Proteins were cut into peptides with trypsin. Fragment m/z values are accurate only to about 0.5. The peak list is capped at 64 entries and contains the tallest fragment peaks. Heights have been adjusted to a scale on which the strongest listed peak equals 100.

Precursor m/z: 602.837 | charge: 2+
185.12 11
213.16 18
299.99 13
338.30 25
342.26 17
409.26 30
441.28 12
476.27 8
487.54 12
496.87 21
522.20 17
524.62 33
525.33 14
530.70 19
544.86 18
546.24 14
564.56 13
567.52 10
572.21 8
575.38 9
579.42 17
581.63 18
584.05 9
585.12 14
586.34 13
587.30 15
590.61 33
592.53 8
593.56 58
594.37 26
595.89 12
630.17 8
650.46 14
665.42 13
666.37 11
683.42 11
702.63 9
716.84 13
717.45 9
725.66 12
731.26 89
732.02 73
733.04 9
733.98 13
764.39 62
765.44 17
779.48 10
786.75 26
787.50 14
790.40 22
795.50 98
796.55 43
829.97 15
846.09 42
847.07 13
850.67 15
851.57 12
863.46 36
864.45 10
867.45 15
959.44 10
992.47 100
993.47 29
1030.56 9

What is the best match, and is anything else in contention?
{"IVEVNQLAYR": "firm"}

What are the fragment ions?
185.12 [a2+]; 213.16 [b2+]; 338.30 [y2+]; 342.26 [b3+]; 409.26 [y3+]; 441.28 [b4+]; 496.87 [y8++]; 522.20 [y4+]; 593.56 [prec-H2O++]; 650.46 [y5+]; 665.42 [b6-H2O+]; 683.42 [b6+]; 764.39 [y6+]; 765.44 [y6+ isotope]; 779.48 [b7-NH3+]; 863.46 [y7+]; 864.45 [y7+ isotope]; 867.45 [b8+]; 992.47 [y8+]; 993.47 [y8+ isotope]; 1030.56 [b9+]

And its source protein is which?
Nicastrin (A0A8W8LG29), residues 366 to 375 (not unique: other genes encoding it, 6).

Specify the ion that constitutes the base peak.
Identity of m/z 992.47: y8+ - the last 8 residues (EVNQLAYR), charge 1+.

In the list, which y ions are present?
y2, y3, y4, y5, y6, y7 and y8.